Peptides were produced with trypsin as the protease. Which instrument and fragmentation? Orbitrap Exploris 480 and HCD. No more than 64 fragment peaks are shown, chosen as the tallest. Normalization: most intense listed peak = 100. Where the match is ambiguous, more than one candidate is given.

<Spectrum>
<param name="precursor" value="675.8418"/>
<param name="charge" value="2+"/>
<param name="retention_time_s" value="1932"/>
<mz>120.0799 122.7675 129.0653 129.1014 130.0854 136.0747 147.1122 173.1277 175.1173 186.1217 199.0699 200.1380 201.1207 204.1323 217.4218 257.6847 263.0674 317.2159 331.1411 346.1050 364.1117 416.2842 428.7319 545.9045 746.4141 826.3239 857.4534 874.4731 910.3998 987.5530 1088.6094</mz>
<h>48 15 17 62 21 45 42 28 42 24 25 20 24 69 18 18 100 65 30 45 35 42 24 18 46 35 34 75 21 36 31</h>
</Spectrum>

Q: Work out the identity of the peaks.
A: y1 at 147.1122, y2 at 204.1323, y3 at 317.2159, y4 at 416.2842, y7 at 746.4141, y8 at 874.4731, y9 at 987.5530, y10 at 1088.6094, b2 at 263.0674, b3 at 364.1117, y1-H2O at 129.1014, y1-NH3 at 130.0854, y2-H2O at 186.1217, y8-NH3 at 857.4534, b2-CH4SO at 199.0699, b3-H2O at 346.1050, int. C(cam)AV at 331.1411

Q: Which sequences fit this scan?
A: M(ox)DTLQC(cam)AVVLGK
Assignment confidence: 99%